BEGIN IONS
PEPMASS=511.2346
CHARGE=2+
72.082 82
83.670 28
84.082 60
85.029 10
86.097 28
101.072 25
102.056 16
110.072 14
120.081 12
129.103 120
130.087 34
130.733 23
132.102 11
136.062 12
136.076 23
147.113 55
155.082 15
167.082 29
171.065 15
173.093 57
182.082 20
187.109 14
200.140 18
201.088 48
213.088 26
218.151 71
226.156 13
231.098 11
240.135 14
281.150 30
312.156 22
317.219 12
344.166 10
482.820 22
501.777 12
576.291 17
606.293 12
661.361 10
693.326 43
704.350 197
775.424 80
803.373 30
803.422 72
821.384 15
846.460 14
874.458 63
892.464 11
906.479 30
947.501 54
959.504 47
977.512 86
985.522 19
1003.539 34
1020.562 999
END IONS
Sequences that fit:
1. AEQSCDQKL (fairly confident, 90%)
Mods: none; Formula: C40H68N12O17S; Calculated mass: 1020.4546 Da; Error: +0.0 ppm; Matched intensity: 12%; Bonds covered: 4 of 8; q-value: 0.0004; Taxon: Homo sapiens; Neutral mass: 1020.455 Da
Ions assigned: 84.082 immonium K-NH3, 86.097 immonium L/I, 101.072 immonium Q, 102.056 immonium E, 132.102 y1, 173.093 a2, 201.088 b2, 606.293 y5, 693.326 y6, 803.373 y7-H2O, 821.384 y7

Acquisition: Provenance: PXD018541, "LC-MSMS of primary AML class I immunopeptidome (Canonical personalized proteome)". Source species: Homo sapiens. Sample details: material: xenograft tumor from NSG mouse; clinical group: acute myeloid leukemia; extract: MHC class I peptides. The spectra come from peptides that were not subjected to protease digestion. Instrument = Q Exactive HF.